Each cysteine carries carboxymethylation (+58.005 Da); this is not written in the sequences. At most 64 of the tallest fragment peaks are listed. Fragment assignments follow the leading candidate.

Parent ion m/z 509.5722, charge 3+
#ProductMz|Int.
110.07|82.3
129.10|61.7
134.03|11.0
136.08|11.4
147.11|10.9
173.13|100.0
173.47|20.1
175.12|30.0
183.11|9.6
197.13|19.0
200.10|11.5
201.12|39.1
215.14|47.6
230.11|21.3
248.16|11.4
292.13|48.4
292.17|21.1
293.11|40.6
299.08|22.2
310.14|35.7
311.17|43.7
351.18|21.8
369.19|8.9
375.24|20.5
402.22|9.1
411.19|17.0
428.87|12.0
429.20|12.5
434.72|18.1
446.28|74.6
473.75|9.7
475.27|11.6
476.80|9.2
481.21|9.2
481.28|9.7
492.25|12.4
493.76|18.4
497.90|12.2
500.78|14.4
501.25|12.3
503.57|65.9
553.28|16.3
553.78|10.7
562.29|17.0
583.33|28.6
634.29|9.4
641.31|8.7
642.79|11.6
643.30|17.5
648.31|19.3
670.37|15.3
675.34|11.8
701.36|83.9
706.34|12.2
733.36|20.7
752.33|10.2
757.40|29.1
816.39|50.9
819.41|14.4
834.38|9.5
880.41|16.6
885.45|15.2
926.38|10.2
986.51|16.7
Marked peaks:
mz,ion
110.07,immonium H
175.12,y1
215.14,a2
292.17,y5++
375.24,y3
428.87,y11+++
429.20,y11+++ isotope
434.72,y8-NH3++
446.28,y4
493.76,y9++
503.57,prec-H2O+++
553.28,y10-H2O++
553.78,y10-NH3++
562.29,y10++
583.33,y5
634.29,y11-NH3++
642.79,y11++
670.37,y6
757.40,y7
885.45,y8
926.38,b8-H2O
986.51,y9
Proposed sequence: ELCHTQSSHASLR
Estimated confidence: 99%
Other contenders: nothing close
Mods: only the fixed ones
Formula: C61H99N21O23S
Calculated monoisotopic mass: 1525.6943 Da
Bond coverage: 10 of 12
Stretches of unproven order: E1-L2, S11-L12
Another precursor seems to contribute: TVDPETQAR, 2+, precursor 508.75. Ions: b2 201.12, y4 475.27, b6 643.30, y6 701.36, y7 816.39

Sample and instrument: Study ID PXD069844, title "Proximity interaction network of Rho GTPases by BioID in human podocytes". Species sampled: Homo sapiens. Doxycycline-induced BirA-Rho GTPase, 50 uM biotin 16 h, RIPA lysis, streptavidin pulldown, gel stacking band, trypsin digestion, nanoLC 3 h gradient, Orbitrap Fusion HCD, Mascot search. Sample details: material: immortalized podocytes, streptavidin pulldown; treatment: BioID bait Rac1; genotype: wild type. Proteolytic enzyme: trypsin. Instrument for these spectra: Orbitrap Fusion.